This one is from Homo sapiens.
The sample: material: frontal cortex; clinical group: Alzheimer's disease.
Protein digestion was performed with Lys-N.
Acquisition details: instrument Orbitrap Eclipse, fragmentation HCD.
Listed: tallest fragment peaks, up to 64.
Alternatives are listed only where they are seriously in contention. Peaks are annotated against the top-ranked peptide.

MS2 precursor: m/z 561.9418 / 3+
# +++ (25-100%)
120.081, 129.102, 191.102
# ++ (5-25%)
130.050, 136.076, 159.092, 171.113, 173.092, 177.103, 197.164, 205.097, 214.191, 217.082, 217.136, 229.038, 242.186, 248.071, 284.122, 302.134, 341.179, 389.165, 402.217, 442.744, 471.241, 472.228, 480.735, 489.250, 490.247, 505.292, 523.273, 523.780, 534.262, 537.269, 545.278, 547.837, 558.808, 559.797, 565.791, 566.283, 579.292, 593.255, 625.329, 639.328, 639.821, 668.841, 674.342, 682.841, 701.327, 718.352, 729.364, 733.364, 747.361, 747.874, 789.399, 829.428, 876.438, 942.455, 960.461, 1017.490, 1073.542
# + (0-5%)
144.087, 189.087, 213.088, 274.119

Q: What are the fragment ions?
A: 191.102: y2, 242.186: b2, 402.217: b3, 489.250: b4, 701.327: b6, 829.428: b7, 960.461: b8, 480.735: b8++, 1073.542: b9, 537.269: b9++, 565.791: b10++, 639.328: b11++, 682.841: b12++, 747.361: b13++, 173.092: y2-H2O, 302.134: y3-H2O, 389.165: y4-H2O, 593.255: y6-H2O, 471.241: b4-H2O, 472.228: b4-NH3, 942.455: b8-H2O, 214.191: a2, 171.113: internal IG, 177.103: internal GF-CO, 189.087: internal SE-CO, 205.097: internal GF, 213.088: internal PD, 217.082: internal SE, 248.071: internal C[Carbamidomethyl]S, 120.081: imm(F)

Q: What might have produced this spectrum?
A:
* KIC[Carbamidomethyl]SPDKMIGFSETA (confidence 0.99)

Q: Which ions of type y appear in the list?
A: y2.